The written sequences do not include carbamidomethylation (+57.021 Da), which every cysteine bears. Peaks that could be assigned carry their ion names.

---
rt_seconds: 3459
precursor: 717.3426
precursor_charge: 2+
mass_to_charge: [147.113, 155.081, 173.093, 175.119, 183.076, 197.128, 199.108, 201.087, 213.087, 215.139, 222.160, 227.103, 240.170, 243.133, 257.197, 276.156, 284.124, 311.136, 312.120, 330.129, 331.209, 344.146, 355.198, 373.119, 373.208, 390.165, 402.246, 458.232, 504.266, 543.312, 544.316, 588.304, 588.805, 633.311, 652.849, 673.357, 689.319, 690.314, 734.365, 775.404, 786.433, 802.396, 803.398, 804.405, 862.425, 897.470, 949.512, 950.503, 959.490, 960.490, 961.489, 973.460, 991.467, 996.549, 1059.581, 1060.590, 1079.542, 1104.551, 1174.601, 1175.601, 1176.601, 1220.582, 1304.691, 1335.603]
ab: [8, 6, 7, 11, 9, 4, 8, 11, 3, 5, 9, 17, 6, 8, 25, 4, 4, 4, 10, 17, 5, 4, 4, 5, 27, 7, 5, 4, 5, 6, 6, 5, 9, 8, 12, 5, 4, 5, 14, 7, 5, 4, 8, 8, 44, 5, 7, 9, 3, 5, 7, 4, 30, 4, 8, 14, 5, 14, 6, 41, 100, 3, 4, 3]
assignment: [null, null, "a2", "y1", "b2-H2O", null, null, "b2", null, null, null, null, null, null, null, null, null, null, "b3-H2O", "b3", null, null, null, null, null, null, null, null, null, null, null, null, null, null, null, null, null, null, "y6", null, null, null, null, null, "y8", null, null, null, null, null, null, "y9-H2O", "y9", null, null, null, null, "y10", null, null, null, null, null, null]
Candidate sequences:
1) EAELEGATEETVR (99%)
Modifications: none; Bonds covered: 6 of 12; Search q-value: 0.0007; Protein: Methylthioribose-1-phosphate isomerase (Mri1, Q5HZE4); Measured neutral mass: 1432.671 Da; Order taken from the database: E1-A2, G6-A7, T8-V12

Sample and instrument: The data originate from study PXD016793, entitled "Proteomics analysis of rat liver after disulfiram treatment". The sample derives from Rattus norvegicus. Sample details: strain: Sprague-Dawley; material: liver; treatment: none (standard diet alone); dose: 0 mg/kg body weight; medium: standard diet; time: 12 weeks. The sample was digested using trypsin. Fragmentation was carried out by HCD, with Q Exactive as the instrument.